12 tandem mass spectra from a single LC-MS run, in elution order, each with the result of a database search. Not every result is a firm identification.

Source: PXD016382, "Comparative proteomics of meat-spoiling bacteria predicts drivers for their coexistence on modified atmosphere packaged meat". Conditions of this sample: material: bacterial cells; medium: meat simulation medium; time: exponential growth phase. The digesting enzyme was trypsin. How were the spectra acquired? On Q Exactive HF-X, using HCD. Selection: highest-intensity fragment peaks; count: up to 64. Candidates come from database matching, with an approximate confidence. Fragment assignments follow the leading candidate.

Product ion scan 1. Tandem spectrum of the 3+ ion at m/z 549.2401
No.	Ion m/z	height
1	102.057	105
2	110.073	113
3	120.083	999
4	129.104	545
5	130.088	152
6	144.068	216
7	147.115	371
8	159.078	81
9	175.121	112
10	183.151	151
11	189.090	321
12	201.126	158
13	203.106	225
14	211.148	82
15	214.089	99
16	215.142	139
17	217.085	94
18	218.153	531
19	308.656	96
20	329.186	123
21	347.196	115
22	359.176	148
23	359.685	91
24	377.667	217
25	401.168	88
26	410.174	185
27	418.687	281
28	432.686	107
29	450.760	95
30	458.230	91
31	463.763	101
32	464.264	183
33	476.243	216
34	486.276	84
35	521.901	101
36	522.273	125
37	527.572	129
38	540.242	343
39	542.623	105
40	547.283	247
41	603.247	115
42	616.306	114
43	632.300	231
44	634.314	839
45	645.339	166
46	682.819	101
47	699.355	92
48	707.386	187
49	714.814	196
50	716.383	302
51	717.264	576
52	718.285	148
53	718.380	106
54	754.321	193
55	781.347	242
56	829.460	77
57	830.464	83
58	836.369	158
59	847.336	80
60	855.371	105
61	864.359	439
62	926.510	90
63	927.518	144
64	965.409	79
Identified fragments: 147.12 = y1 +K, 218.15 = y2 +A, 347.20 = y3 +E, 476.24 = y4 +E, 547.28 = y5 +A, 634.31 = y6 +S, 781.35 = y7 +M[+15.9949], 714.81 = y12++, 217.09 = b2 +DT, 603.25 = b5 +DRD, 864.36 = b7 +NF, 432.69 = b7++, 129.10 = y1-H2O, 130.09 = y1-NH3, 201.13 = y2-NH3, 329.19 = y3-H2O, 458.23 = y4-H2O, 616.31 = y6-H2O, 308.66 = y6-H2O++, 682.82 = y12-CH4SO++, 847.34 = b7-NH3, 189.09 = a2, 836.37 = a7, 527.57 = prec-CH4SO+++, 159.08 = SA internal, 102.06 = immonium E, 120.08 = immonium F
Putative peptide: DTDRDNFM[+15.9949]SAEEAK isolated at M+1
Probability: 0.90
Intensity explained: 54% | Bond coverage: 9 of 13

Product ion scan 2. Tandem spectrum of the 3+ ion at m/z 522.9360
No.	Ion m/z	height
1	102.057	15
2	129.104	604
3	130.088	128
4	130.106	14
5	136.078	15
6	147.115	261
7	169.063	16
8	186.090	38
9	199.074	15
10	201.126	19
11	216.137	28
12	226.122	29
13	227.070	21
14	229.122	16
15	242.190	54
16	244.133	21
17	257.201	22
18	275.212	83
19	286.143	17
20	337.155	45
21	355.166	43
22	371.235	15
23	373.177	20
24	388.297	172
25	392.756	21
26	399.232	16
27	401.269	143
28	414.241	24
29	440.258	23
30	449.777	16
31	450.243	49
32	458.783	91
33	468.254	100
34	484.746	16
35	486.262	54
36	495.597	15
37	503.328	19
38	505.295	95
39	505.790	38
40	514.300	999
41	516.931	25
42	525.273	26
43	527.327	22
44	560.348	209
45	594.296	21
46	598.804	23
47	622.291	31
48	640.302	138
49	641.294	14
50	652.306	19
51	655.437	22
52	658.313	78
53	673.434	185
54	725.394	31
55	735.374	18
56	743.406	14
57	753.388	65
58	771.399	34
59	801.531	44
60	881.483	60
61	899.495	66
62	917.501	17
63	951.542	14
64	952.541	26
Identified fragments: 147.12 = y1 +K, 652.31 = y6, 484.75 = y9++ +TSK, 598.80 = y11++ +DL, 130.09 = y1-NH3, 516.93 = prec-H2O+++
Putative peptide: QEIDLTSKGETAM[+15.9949]K
Probability: 0.90
Intensity explained: 10% | Bond coverage: 4 of 13

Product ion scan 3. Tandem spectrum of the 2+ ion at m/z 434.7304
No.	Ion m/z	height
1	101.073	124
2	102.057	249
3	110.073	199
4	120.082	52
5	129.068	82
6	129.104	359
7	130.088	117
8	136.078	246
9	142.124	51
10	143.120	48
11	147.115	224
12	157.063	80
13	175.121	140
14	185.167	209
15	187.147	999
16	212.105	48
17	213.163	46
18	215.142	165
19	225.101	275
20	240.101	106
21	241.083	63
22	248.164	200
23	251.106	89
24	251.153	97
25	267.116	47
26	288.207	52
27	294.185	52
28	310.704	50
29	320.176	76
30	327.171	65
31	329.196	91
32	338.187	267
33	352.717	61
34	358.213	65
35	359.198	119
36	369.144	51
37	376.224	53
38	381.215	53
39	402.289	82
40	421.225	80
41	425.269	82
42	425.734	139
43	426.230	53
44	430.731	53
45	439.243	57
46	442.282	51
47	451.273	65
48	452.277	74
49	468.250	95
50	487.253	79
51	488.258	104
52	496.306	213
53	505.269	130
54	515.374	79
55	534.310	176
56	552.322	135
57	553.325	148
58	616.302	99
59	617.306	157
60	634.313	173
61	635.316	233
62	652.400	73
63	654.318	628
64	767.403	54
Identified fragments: 147.12 = y1 +K, 294.19 = y2 +F, 381.22 = y3 +S, 468.25 = y4 +S, 654.32 = y6 +GE, 767.40 = y7 +L, 215.14 = b2 +TL, 129.10 = y1-H2O, 130.09 = y1-NH3, 187.15 = a2, 102.06 = immonium E, 120.08 = immonium F
Putative peptide: TLGESSFK
Probability: 0.99
Intensity explained: 35% | Bond coverage: 6 of 7

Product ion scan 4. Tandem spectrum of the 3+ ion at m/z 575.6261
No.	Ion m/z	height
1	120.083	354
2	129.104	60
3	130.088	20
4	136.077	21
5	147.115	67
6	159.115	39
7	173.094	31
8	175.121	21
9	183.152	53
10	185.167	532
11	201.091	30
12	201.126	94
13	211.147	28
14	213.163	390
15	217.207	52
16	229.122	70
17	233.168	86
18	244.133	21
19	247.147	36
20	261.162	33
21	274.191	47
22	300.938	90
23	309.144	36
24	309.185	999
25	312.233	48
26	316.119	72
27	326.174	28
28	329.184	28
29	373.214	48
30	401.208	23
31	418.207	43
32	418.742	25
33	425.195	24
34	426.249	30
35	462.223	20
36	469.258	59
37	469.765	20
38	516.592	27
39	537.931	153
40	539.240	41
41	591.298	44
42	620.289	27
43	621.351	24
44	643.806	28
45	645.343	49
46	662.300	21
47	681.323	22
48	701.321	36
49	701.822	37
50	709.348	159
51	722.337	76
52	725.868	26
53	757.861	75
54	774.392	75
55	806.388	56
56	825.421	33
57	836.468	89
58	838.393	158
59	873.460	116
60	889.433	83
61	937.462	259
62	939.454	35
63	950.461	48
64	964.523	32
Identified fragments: 147.12 = y1 +K, 373.21 = y3 +PE, 244.13 = y4++ +N, 643.81 = y10++, 701.32 = y11++ +D, 757.86 = y12++ +L, 806.39 = y13++ +P, 537.93 = y13+++, 211.15 = b2 +LP, 129.10 = y1-H2O, 130.09 = y1-NH3, 725.87 = y12-CH4SO++, 774.39 = y13-CH4SO++, 183.15 = a2, 701.82 = y11++ iso1
Putative peptide: LPLDC[+57.0215]HLM[+15.9949]IENPEK
Probability: 0.90
Intensity explained: 14% | Bond coverage: 7 of 13 | Protein's organism: Carnobacterium divergens
Likely interfering peptide: VIVEGINM[+15.9949]MK (2+, m/z 575.31): 213.16 = b2, 312.23 = b3, 425.20 = y3, 539.24 = y4, 709.35 = y6, 838.39 = y7, 937.46 = y8

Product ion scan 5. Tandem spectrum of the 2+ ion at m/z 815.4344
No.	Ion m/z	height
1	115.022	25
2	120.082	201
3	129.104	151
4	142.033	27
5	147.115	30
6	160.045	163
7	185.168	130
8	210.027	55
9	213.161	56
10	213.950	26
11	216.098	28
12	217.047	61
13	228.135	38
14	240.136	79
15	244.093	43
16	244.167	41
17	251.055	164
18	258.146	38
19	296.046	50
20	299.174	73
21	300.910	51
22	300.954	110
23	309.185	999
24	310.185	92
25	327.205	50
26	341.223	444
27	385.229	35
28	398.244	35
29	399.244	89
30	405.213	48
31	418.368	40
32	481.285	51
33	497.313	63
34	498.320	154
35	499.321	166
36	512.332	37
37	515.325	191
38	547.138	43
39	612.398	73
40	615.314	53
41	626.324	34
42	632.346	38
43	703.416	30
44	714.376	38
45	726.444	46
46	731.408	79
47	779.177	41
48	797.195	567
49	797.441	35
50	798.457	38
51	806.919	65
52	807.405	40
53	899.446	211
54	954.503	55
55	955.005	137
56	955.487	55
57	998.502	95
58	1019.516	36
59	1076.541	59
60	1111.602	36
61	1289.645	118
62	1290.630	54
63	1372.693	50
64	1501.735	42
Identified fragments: 147.12 = y1 +K, 244.17 = y2 +P, 341.22 = y3 +P, 626.32 = y6 +NGN, 899.45 = y8 +SW, 998.50 = y9 +V, 1111.60 = y10 +L, 1372.69 = y12 +FN, 1501.74 = y13 +E, 258.15 = b2 +KE, 405.21 = b3 +F, 632.35 = b5 +NL, 731.41 = b6 +V, 1289.65 = b11, 129.10 = y1-H2O, 240.14 = b2-H2O, 615.31 = b5-NH3, 714.38 = b6-NH3, 703.42 = a6, 806.92 = prec-NH3++, 327.21 = NLV internal, 120.08 = immonium F
Putative peptide: KEFNLVSWNGNPPK
Probability: 0.99
Intensity explained: 31% | Bond coverage: 10 of 13 | Protein's organism: Carnobacterium divergens

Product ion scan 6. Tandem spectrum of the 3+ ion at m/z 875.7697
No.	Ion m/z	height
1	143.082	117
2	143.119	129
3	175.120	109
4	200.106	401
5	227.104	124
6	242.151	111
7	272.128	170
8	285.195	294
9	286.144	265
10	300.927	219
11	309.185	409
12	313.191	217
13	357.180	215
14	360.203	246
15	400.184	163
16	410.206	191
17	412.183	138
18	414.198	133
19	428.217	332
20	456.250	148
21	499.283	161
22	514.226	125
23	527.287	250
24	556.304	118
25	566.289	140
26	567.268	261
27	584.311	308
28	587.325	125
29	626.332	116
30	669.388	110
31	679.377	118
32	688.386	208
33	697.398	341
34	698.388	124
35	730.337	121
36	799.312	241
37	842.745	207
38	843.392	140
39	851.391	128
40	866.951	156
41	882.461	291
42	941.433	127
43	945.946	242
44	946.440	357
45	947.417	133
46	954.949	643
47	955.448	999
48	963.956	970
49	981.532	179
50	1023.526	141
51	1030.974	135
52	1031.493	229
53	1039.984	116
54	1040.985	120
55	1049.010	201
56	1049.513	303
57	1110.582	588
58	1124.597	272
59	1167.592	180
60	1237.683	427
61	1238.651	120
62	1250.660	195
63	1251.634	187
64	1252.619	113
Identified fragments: 175.12 = y1 +R, 1167.59 = y10, 941.43 = y17++, 1039.98 = y19-NH3++
Putative peptide: VPEGFTISATSAHC[+57.0215]PIASMYDSKR
Probability: 0.60

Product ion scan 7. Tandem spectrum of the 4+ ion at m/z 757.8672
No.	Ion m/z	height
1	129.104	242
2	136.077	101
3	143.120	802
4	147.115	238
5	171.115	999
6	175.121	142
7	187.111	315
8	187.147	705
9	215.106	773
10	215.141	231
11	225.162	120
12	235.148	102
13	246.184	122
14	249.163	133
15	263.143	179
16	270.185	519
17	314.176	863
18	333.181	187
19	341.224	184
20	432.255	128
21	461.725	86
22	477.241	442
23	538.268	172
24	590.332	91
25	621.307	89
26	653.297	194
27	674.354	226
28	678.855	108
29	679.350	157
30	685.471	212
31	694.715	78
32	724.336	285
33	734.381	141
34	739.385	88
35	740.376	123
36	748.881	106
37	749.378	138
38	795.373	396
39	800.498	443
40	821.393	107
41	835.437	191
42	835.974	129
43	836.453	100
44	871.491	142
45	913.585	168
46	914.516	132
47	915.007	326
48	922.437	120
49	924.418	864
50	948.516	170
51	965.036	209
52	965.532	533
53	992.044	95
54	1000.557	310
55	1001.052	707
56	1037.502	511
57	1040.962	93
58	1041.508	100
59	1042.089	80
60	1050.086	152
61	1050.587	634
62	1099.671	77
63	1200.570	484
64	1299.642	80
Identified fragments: 147.12 = y1 +K, 333.18 = y3 +GE, 432.26 = y4 +V, 674.35 = y6 +NQ, 821.39 = y7 +M[+15.9949], 922.44 = y8 +T, 461.73 = y8++, 1040.96 = y18++, 215.14 = b2 +TI, 835.44 = b7, 948.52 = b8 +L, 129.10 = y1-H2O, 187.15 = a2
Putative peptide: TITDKFELPDDWKESATETM[+15.9949]NQVGEK
Probability: 0.90
Intensity explained: 16% | Bond coverage: 9 of 25
Likely interfering peptide: DVVYIEAADAYER (2+, m/z 757.37): 175.12 = y1, 215.11 = b2, 314.18 = b3, 477.24 = b4, 538.27 = y4, 653.30 = y5, 724.34 = y6, 795.37 = y7, 924.42 = y8, 1037.50 = y9, 1200.57 = y10, 1299.64 = y11

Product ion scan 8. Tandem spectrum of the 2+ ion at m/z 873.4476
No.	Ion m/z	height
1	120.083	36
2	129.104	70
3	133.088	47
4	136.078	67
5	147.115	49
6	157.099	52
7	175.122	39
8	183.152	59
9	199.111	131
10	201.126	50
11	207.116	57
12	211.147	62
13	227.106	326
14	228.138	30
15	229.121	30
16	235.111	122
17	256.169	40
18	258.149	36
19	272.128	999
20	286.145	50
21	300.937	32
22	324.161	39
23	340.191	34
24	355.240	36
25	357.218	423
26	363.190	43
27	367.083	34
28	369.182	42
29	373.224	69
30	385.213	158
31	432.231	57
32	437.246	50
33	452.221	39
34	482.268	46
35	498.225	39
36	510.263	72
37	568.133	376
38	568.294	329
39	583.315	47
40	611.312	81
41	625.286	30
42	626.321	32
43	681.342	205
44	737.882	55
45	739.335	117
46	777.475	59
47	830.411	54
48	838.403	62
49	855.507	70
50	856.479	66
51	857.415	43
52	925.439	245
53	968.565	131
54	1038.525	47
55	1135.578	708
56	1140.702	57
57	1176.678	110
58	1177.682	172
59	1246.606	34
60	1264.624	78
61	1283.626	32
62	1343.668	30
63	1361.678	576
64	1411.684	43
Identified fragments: 147.12 = y1 +K, 363.19 = y3 +SE, 510.26 = y4 +F, 625.29 = y5 +D, 739.34 = y6 +N, 838.40 = y7 +V, 925.44 = y8 +S, 1038.53 = y9 +I, 1135.58 = y10 +P, 568.29 = y10++, 1264.62 = y11 +E, 1361.68 = y12 +P, 681.34 = y12++, 737.88 = y13++ +L, 157.10 = b2 +VG, 272.13 = b3 +D, 385.21 = b4 +L, 482.27 = b5 +P, 611.31 = b6 +E, 258.15 = y2-H2O, 1246.61 = y11-H2O, 1343.67 = y12-H2O, 129.10 = a2, 357.22 = a4, 583.32 = a6, 183.15 = LP-CO internal, 199.11 = PE-CO internal, 201.13 = IS internal, 207.12 = FS-CO internal, 211.15 = LP internal, 227.11 = PE internal, 229.12 = DL internal, 235.11 = FS internal, 286.15 = GDL internal, 324.16 = PEP internal, 340.19 = LPE internal, 437.25 = LPEP internal, 626.32 = PISVND internal, 120.08 = immonium F
Putative peptide: VGDLPEPISVNDFSEK
Probability: 0.99
Intensity explained: 76% | Bond coverage: 13 of 15

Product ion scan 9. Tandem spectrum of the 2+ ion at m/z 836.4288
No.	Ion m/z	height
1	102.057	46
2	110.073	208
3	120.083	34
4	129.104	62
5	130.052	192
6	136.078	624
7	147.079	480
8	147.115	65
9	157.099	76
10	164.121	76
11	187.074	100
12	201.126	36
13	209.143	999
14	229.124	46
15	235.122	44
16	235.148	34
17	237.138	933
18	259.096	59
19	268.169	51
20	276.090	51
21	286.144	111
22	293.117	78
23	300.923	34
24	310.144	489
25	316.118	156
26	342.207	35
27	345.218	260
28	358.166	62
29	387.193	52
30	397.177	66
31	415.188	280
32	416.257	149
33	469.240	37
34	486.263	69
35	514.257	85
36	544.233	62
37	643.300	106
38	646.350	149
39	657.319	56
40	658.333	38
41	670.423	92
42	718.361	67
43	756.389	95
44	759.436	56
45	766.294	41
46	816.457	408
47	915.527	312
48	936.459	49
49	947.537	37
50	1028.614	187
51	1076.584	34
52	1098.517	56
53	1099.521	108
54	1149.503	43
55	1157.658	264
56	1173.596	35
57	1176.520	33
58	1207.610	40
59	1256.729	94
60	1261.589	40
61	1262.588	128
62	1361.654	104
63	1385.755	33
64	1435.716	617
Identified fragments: 147.12 = y1 +K, 670.42 = y6, 947.54 = y8 +YN, 1076.58 = y9 +E, 1207.61 = y10 +M, 1435.72 = y12 +PM, 718.36 = y12++, 237.14 = b2 +HV, 129.10 = y1-H2O, 209.14 = a2, 102.06 = immonium E, 110.07 = immonium H, 136.08 = immonium Y
Putative peptide: HVPMMEYNPIEALK
Probability: 0.90
Intensity explained: 40% | Bond coverage: 6 of 13
Likely interfering peptide: VGEEVEIVGITEAPTK (2+, m/z 835.96): 157.10 = b2, 286.14 = b3, 345.22 = y3, 415.19 = b4, 416.26 = y4, 514.26 = b5, 643.30 = b6, 646.35 = y6, 756.39 = b7, 759.44 = y7, 816.46 = y8, 915.53 = y9, 1028.61 = y10, 1157.66 = y11, 1256.73 = y12

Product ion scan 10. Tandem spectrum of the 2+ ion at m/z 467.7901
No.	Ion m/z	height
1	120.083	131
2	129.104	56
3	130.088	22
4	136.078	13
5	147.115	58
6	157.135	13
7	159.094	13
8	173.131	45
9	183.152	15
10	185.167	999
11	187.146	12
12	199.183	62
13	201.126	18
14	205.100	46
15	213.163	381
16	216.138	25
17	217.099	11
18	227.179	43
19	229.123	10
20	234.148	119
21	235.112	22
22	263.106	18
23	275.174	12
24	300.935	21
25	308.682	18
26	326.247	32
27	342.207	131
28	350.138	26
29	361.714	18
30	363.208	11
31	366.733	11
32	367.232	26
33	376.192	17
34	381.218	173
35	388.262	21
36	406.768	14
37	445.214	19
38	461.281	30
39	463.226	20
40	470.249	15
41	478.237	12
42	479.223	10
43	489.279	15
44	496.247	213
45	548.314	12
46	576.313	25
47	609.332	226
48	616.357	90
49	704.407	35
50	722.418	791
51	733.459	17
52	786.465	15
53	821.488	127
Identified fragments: 147.12 = y1 +K, 234.15 = y2 +S, 381.22 = y3 +F, 496.25 = y4 +D, 609.33 = y5 +L, 722.42 = y6 +L, 361.71 = y6++, 821.49 = y7 +V, 213.16 = b2 +LV, 326.25 = b3 +L, 129.10 = y1-H2O, 130.09 = y1-NH3, 216.14 = y2-H2O, 363.21 = y3-H2O, 478.24 = y4-H2O, 479.22 = y4-NH3, 704.41 = y6-H2O, 185.17 = a2, 199.18 = LL-CO internal, 201.13 = LD-CO internal, 217.10 = FS-H2O internal, 227.18 = LL internal, 229.12 = LD internal, 235.11 = FS internal, 263.11 = DF internal, 342.21 = LLD internal, 350.14 = DFS internal, 376.19 = LDF internal, 463.23 = LDFS internal, 489.28 = LLDF internal, 120.08 = immonium F
Putative peptide: LVLLDFSK
Probability: 0.99
Intensity explained: 88% | Bond coverage: 7 of 7

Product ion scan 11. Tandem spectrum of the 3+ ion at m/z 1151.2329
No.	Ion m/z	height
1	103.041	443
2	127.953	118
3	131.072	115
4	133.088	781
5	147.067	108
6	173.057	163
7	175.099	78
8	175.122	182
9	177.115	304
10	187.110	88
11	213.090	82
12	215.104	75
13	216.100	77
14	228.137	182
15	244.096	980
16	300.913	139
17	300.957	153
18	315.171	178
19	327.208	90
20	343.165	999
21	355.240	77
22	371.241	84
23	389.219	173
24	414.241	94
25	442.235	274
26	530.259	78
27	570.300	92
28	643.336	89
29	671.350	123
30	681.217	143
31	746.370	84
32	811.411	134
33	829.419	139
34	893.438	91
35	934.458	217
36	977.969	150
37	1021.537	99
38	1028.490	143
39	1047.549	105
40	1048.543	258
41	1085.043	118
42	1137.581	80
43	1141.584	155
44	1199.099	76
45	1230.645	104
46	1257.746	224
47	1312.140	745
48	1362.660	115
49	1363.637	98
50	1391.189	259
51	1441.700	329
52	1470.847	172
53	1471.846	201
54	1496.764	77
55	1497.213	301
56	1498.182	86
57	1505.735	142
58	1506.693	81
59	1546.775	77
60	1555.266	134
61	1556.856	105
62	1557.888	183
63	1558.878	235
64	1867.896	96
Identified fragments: 175.12 = y1 +R, 389.22 = y3 +VD, 746.37 = y6 +IED, 893.44 = y7 +F, 1021.54 = y8 +K, 1867.90 = y15, 934.46 = y15++, 977.97 = y16++ +S, 1028.49 = y17++ +T, 1085.04 = y18++ +L, 1141.58 = y19++ +I, 1199.10 = y20++ +D, 1312.14 = y22++ +PE, 1362.66 = y23++ +T, 1391.19 = y24++ +G, 1441.70 = y25++ +T, 1505.74 = y26++ +Q, 1555.27 = y27++ +V, 173.06 = b2 +DG, 244.10 = b3 +A, 343.17 = b4 +V, 442.24 = b5 +V, 570.30 = b6 +Q, 671.35 = b7 +T, 829.42 = b9 +GT, 1497.21 = y26-NH3++, 811.41 = b9-H2O, 216.10 = a3, 315.17 = a4, 414.24 = a5, 187.11 = DV-CO internal, 215.10 = DV internal, 228.14 = VQ internal, 327.21 = VVQ internal
Putative peptide: DGAVVQTGTPEDILTSPENDYVEKFIEDVDR
Probability: 0.99
Intensity explained: 60% | Bond coverage: 19 of 30

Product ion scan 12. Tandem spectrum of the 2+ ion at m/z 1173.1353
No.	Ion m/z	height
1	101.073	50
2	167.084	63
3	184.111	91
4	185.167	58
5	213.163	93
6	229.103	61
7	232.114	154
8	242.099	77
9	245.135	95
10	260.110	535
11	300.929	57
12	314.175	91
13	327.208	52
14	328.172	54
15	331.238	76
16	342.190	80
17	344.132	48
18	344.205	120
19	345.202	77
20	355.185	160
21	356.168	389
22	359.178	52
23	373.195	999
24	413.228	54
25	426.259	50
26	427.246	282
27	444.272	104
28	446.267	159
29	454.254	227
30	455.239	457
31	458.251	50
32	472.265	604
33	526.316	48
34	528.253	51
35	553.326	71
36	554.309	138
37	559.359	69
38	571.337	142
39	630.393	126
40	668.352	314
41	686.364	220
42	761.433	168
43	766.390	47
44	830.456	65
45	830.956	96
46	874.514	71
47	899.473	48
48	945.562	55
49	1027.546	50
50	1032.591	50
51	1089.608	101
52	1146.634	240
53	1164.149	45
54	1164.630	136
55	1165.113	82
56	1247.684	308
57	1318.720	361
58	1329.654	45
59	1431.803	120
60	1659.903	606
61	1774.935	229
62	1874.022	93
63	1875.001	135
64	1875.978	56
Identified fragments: 331.24 = y3 +ALK, 446.27 = y4 +D, 630.39 = y6 +AI, 761.43 = y7 +M, 874.51 = y8 +I, 945.56 = y9 +A, 1032.59 = y10 +S, 1089.61 = y11 +G, 1146.63 = y12 +G, 1247.68 = y13 +T, 1318.72 = y14 +A, 1431.80 = y15 +L, 1659.90 = y17 +PM, 830.46 = y17++, 1774.94 = y18 +D, 260.11 = b2 +QM, 373.20 = b3 +L, 472.27 = b4 +V, 571.34 = b5 +V, 686.36 = b6 +D, 1027.55 = b9 +PML, 242.10 = b2-H2O, 355.19 = b3-H2O, 356.17 = b3-NH3, 454.25 = b4-H2O, 455.24 = b4-NH3, 553.33 = b5-H2O, 554.31 = b5-NH3, 668.35 = b6-H2O, 766.39 = b7-NH3, 101.07 = a1, 232.11 = a2, 345.20 = a3, 444.27 = a4, 1164.63 = prec-NH3++, 185.17 = LV-CO internal, 213.16 = LV internal, 229.10 = PM internal, 245.14 = ML internal, 314.18 = VVD internal, 342.19 = PML internal, 344.13 = DPM internal, 344.21 = MLV internal, 413.23 = PMLA internal, 830.96 = y17++ iso1
Putative peptide: QMLVVDPMLATGGSAIMAIDALK
Probability: 0.99
Intensity explained: 86% | Bond coverage: 17 of 22 | Protein's organism: Carnobacterium divergens